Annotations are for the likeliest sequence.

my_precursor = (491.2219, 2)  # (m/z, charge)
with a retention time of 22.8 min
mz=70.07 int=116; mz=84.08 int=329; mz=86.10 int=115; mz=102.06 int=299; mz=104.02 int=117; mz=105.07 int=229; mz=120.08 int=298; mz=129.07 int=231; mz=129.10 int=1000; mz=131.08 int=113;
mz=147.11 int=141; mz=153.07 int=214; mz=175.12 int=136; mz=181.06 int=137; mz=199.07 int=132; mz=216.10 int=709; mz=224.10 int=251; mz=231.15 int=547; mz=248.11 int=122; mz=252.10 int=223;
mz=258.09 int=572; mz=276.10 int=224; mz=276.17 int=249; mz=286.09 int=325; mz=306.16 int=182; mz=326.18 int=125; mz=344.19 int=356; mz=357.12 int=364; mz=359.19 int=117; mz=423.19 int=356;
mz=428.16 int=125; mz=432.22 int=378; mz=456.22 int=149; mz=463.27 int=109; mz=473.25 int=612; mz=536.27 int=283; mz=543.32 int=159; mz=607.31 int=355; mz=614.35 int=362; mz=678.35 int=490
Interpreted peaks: 84.08 immonium K-NH3 | 86.10 immonium L/I | 102.06 a1 | 129.10 y1-H2O | 147.11 y1 | 276.10 a2 | 286.09 b2-H2O | 357.12 b3-H2O | 359.19 y3-CH4SO | 423.19 y3 | 428.16 b4-H2O | 536.27 y4 | 543.32 y5-CH4SO | 607.31 y5 | 614.35 y6-CH4SO | 678.35 y6
Best hit: EC[Propionamide]AAIM[Oxidation]EK (confidence 75%)
Precursor neutral mass: 980.429 Da

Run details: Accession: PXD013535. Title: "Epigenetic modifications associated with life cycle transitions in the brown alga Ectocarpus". The material is from Ectocarpus siliculosus. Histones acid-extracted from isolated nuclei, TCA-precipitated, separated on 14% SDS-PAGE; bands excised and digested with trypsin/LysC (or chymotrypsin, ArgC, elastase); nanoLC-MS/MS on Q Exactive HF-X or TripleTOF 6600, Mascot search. Sample conditions: strain: Ec32; material: histones from isolated nuclei; extract: acid-extracted histones, SDS-PAGE gel band, protease digest. Proteins were digested with trypsin. The instrument was Q Exactive HF-X, and the fragmentation method was HCD.